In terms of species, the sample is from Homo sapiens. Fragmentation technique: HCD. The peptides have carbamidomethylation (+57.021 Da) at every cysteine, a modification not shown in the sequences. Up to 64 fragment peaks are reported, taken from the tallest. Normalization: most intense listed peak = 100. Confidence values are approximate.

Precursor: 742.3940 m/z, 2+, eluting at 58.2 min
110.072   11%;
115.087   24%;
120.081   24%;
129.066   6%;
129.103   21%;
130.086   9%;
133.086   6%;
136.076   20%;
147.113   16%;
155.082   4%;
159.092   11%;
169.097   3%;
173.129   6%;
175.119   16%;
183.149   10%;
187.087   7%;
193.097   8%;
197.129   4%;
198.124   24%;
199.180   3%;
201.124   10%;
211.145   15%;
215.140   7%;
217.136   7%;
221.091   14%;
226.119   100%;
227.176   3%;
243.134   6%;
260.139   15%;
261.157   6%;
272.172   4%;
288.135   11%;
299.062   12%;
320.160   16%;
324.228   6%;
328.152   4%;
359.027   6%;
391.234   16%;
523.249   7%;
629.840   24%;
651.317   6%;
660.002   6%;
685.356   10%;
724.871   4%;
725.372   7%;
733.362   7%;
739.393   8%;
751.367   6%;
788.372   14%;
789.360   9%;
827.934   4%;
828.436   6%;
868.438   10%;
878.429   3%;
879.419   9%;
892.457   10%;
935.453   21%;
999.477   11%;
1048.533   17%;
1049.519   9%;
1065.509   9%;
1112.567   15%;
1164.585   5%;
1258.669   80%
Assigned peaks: 226.119 (b2); 1258.669 (y10); 198.124 (a2); 120.081 (imm F); 629.840 (y10++); 129.103 (y1-H2O); 935.453 (y7); 1048.533 (y8); 391.234 (y3); 147.113 (y1); 211.145 (internal PL); 788.372 (y6); 110.072 (imm H); 685.356 (y11-NH3++); 183.149 (internal PL-CO); 130.086 (y1-NH3); 739.393 (internal PLIFHM); 651.317 (y5); 324.228 (internal PLI); 199.180 (internal LI-CO); 227.176 (internal LI)
Candidates:
1. PQPLIFHMEMLK: confident
PTMs: none | Intensity explained: 55% | Source protein: AH receptor-interacting protein (AIP, O00170) | Precursor neutral mass: 1482.773 Da | Order not fixed by the main ion series: P1-Q2, P3-L4, M8-E9, M10-L11